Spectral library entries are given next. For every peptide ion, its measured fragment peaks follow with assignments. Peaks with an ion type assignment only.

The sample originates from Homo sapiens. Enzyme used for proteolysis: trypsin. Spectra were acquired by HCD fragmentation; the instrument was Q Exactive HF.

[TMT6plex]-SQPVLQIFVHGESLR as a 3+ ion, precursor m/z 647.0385
110.072	57 immonium H
120.081	30 immonium F
158.092	6 y1-NH3
169.134	12 PV-CO internal
175.119	21 y1
195.088	9 HG internal
197.128	5 PV internal
201.123	3 SL internal
214.155	3 LQ-CO internal
230.170	29 intact tag
237.135	4 VH internal
242.150	11 LQ internal
274.103	3 GES internal
306.120	4 HGE-H2O internal
317.202	12 b1
324.130	5 HGE internal
349.683	16 y6(2+)
358.208	3 y3-NH3
375.235	12 y3
384.203	4 FVH internal
417.266	8 a2
427.250	5 b2-H2O
445.261	100 b2
504.277	4 y4
542.313	6 b3
561.299	32 y5
613.387	19 a4
641.382	62 b4
681.330	6 y6-NH3
698.358	35 y6
726.471	7 a5
754.465	32 b5
797.426	19 y7
854.530	4 a6
882.524	36 b6
944.494	22 y8
995.608	6 b7
1057.578	11 y9
1185.636	4 y10
1298.717	3 y11
Confidence: very high, 99%